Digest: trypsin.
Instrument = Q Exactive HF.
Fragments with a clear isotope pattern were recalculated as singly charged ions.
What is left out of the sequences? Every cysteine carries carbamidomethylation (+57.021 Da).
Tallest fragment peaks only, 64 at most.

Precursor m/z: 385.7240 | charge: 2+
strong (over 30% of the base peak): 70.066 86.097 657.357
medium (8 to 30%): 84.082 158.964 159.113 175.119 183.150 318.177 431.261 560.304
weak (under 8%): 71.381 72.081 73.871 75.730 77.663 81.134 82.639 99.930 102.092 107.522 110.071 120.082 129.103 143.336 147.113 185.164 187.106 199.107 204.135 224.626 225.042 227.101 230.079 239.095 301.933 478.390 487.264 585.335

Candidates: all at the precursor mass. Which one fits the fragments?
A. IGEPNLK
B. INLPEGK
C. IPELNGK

C, sequence IPELNGK. How many b and y ions match? 2 for A, 3 for B and 6 for C.

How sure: confident
Ions assigned: 70.066 is P immonium, 84.082 is K-NH3 immonium, 86.097 is L/I immonium, 129.103 is y1-H2O, 147.113 is y1, 183.150 is a2, 187.106 is y2-NH3, 199.107 is int(PE-CO), 204.135 is y2, 227.101 is int(PE), 318.177 is y3, 431.261 is y4, 560.304 is y5, 657.357 is y6